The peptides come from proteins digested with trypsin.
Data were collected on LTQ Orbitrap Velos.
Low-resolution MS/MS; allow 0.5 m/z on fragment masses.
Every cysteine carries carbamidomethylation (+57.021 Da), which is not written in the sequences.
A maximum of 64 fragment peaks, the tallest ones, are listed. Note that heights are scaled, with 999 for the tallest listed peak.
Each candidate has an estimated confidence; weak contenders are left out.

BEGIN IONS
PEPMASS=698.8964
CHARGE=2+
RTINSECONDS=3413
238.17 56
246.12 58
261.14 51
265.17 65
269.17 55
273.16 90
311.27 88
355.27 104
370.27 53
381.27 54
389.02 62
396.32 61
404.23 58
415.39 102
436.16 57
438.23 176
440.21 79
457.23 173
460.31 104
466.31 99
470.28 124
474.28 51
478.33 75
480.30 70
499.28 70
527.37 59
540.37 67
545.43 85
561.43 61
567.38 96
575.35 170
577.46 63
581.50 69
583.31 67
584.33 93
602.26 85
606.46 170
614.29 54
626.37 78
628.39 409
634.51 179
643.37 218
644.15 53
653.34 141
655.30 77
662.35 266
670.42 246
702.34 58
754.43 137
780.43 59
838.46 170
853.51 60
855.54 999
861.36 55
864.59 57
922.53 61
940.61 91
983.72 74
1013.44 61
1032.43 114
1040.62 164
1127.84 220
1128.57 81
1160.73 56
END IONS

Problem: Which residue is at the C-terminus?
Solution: Lysine (K).

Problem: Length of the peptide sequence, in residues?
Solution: 14 amino acid residues.

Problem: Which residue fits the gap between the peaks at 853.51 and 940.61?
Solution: Spacing 87.10 -> serine (S), residue mass 87.03.

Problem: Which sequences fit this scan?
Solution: GIVSGKPDVSPVNK
Chance of being right: 99%

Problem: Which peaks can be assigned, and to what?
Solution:
y8	855.54
y13++	670.42
y6	643.37
y4	457.23
y8-NH3	838.46
y10	1040.62
b8	754.43
b10	940.61
y4-NH3	440.21
y6-NH3	626.37
y9	983.72
b10-H2O	922.53
b5-H2O	396.32
b9	853.51
y5-NH3	527.37
y2	261.14

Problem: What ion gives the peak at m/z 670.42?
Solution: That peak, m/z 670.42, is y13++: the last 13 residues (IVSGKPDVSPVNK), charge 2+.

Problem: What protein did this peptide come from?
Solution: Hypothetical_protein_conserved (CGC20_26280, A0A3S7WZD1), residues 63 to 76.

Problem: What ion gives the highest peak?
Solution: m/z 855.54: y8, the last 8 residues (PDVSPVNK), charge 1+.

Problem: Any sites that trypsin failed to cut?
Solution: No site was missed.